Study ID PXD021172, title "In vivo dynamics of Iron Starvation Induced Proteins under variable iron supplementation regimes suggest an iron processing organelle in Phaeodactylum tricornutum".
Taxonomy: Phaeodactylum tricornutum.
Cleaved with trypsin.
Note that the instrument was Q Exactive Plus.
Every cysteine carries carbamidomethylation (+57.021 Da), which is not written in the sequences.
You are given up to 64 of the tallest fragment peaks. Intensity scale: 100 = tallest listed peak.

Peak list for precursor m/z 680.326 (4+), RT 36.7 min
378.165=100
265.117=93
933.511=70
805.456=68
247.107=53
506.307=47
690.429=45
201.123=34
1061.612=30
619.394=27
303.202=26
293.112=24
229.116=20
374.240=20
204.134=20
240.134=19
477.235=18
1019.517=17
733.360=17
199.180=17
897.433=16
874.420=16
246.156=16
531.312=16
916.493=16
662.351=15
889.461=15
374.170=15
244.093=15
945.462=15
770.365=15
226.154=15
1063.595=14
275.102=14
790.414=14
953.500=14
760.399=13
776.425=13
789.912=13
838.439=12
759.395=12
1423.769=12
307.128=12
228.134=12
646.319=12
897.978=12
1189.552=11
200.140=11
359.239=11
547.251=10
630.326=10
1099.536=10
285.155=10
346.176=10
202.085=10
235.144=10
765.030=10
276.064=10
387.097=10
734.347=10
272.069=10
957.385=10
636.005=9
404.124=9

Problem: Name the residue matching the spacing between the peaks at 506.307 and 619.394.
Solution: A gap of 113.087 fits leucine or isoleucine (L/I), residue mass 113.084.

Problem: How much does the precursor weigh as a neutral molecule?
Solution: That works out to 2717.275 Da: (m/z − 1.00728) × 4.

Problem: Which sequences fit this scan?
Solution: EYVECDQNEKAYQKQDAIFIAR (high, 99%)

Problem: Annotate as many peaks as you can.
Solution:
a2 265.12
y8 933.51
y7 805.46
y4 506.31
y6 690.43
internal-VE-CO 201.12
y9 1061.61
y5 619.39
b2 293.11
internal-VE 229.12
y17++ 1019.52
y18+++ 733.36
y2 246.16
y9++ 531.31
y8-NH3 916.49
y15-NH3++ 889.46
b3-H2O 374.17
internal-DQ 244.09
b2-H2O 275.10
y16-NH3++ 953.50
y12 1423.77
y15++ 897.98
internal-KA 200.14
y3 359.24
y18++ 1099.54
internal-CD 276.06
internal-CDQ 404.12

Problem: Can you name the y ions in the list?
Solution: y2, y3, y4, y5, y6, y7, y8, y9, y12, y15, y17 and y18.

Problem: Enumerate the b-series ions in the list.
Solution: b2.

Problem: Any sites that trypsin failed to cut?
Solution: After K10 and K14; 2 in total.